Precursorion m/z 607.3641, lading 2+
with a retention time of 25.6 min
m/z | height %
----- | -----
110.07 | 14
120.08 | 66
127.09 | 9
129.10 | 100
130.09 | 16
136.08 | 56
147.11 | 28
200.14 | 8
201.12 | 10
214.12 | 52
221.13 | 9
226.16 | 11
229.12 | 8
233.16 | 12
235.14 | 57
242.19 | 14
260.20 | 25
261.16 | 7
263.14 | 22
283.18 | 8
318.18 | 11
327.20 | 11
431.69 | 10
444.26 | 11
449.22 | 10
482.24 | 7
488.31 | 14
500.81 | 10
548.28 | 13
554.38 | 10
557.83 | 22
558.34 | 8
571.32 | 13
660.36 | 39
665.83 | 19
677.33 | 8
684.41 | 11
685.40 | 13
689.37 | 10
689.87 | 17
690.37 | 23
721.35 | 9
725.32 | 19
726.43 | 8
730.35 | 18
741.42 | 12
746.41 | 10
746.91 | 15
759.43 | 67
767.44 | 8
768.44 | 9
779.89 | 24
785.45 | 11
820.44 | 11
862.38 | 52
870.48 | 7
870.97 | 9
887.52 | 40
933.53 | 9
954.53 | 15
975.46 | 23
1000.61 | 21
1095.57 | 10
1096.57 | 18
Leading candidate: VNLKVGN[+0.9840]VELK
ID confidence: very strong, 98%
Bond coverage: 8 of 10
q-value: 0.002
Measured neutral mass: 1212.714 Da
Peaks accounted for: 129.10 [y1-H2O], 759.43 [y7], 214.12 [b2], 887.52 [y8], 660.36 [y6], 147.11 [y1], 260.20 [y2], 557.83 [y10++], 1000.61 [y9], 130.09 [y1-NH3], 954.53 [b9], 488.31 [y4], 242.19 [y2-H2O], 741.42 [y7-H2O], 444.26 [y8++], 327.20 [b3], 500.81 [y9++]

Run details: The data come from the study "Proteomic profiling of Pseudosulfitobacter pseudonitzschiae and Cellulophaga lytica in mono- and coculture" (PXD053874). Organisms in this study: Cellulophaga lytica and Pseudosulfitobacter pseudonitzschiae. Sample conditions: material: cells from agar colonies; medium: RMAR agar (1.2% agar). Enzyme: trypsin. Fragmentation: HCD; instrument: Orbitrap Exploris 480.